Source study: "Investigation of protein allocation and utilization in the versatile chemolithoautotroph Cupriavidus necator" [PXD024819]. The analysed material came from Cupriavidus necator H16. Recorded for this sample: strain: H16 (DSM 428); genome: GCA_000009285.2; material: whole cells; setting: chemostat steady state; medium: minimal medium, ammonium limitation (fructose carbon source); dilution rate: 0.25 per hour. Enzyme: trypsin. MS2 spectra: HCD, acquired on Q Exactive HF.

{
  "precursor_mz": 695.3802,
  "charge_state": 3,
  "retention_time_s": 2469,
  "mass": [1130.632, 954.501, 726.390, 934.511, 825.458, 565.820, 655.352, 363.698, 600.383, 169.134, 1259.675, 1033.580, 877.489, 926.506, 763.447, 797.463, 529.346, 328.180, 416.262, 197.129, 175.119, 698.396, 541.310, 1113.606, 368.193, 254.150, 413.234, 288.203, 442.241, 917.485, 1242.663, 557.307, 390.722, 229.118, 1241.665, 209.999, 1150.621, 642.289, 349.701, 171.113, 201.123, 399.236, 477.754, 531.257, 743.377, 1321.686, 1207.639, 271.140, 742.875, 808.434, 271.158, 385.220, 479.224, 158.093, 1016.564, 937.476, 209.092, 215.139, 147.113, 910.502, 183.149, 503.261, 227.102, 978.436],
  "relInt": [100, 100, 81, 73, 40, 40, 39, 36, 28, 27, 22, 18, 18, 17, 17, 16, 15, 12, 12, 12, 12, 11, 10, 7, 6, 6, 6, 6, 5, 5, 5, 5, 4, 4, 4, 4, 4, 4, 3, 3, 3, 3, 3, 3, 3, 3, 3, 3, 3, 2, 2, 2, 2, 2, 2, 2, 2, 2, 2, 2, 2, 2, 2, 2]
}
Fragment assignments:
y(1) 175.119
y(2) 288.203
y(3) 416.262
y(4) 529.346
y(5) 600.383
y(6) 763.447
y(7) 877.489
y(8) 934.511
y(9) 1033.580
y(10) 1130.632
y(10)^2+ 565.820
y(11) 1259.675
b(3) 385.220
b(4) 442.241
b(5) 541.310
b(5)^2+ 271.158
b(6) 655.352
b(6)^2+ 328.180
b(7) 726.390
b(7)^2+ 363.698
b(8) 825.458
b(8)^2+ 413.234
b(9) 954.501
b(9)^2+ 477.754
b(11) 1150.621
b(12) 1207.639
b(13) 1321.686
b(14)^2+ 742.875
y(1)-NH3 158.093
y(3)-NH3 399.236
y(8)-NH3 917.485
y(10)-NH3 1113.606
y(10)-NH3^2+ 557.307
y(11)-H2O 1241.665
b(3)-NH3 368.193
b(8)-NH3 808.434
b(9)-NH3 937.476
a(7) 698.396
a(8) 797.463
a(9) 926.506
internal PV-CO 169.134
internal AV 171.113
internal PV 197.129
internal EV-CO 201.123
internal EP-H2O 209.092
internal EP 227.102
internal EV 229.118
internal PVG 254.150
internal GVN 271.140
internal PVGNY 531.257
b(14)^2+ isotope 743.377
y(11)-H2O isotope 1242.663
Putative peptide: REVGVNAVEPVGNYAIQIR (secure)
Calculated mass: 2083.1174 Da
Mass error: +0.6 ppm
Matched intensity: 96%
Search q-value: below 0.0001
Species: Cupriavidus necator
Order not fixed by the main ion series: R1-V3